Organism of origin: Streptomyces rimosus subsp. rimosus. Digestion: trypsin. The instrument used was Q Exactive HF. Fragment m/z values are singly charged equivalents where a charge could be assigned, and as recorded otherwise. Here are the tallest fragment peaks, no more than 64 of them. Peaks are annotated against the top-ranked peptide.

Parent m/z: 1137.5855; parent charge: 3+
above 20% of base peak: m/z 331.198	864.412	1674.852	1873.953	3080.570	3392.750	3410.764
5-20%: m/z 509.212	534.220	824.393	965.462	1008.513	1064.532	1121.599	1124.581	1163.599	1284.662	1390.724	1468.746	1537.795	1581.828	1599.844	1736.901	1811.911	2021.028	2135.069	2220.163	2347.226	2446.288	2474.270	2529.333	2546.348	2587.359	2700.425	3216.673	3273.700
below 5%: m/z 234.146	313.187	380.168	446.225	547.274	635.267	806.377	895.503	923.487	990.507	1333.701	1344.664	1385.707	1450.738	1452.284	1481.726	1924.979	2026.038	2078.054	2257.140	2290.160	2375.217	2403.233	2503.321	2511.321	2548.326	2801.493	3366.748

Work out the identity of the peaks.
y2 at 234.146, y3 at 331.198, y4 at 446.225, y5 at 547.274, y8 at 864.412, y9 at 965.462, y10 at 1064.532, y11 at 1163.599, y13 at 1333.701, y14 at 1390.724, y15 at 1537.795, y16 at 1674.852, y17 at 1811.911, y18 at 1924.979, y19 at 2026.038, y21 at 2290.160, y22 at 2403.233, y23 at 2474.270, y24 at 2587.359, y25 at 2700.425, y26 at 2801.493, y30 at 3216.673, y31 at 3273.700, b4 at 380.168, b5 at 509.212, b8 at 824.393, b10 at 1008.513, b11 at 1121.599, b12 at 1284.662, b13 at 1385.707, b15 at 1599.844, b16 at 1736.901, b17 at 1873.953, b18 at 2021.028, b19 at 2078.054, b20 at 2135.069, b21++ at 1124.581, b22 at 2347.226, b23 at 2446.288, b29 at 3080.570, y3-H2O at 313.187, b8-H2O at 806.377, b10-H2O at 990.507, b14-H2O at 1468.746, b15-H2O at 1581.828, b24-H2O at 2529.333, parent at 3410.764, internal PGYTD at 534.220

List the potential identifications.
HGGQETTLLALYTTIHHFGGIVVTPGYTDPSK
Chance of being right: 0.99

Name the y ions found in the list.
y2, y3, y4, y5, y8, y9, y10, y11, y13, y14, y15, y16, y17, y18, y19, y21, y22, y23, y24, y25, y26, y30 and y31.

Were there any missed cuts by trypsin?
None.

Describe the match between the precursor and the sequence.
The calculated m/z comes out at 1137.5842, for an error of +1.2 ppm.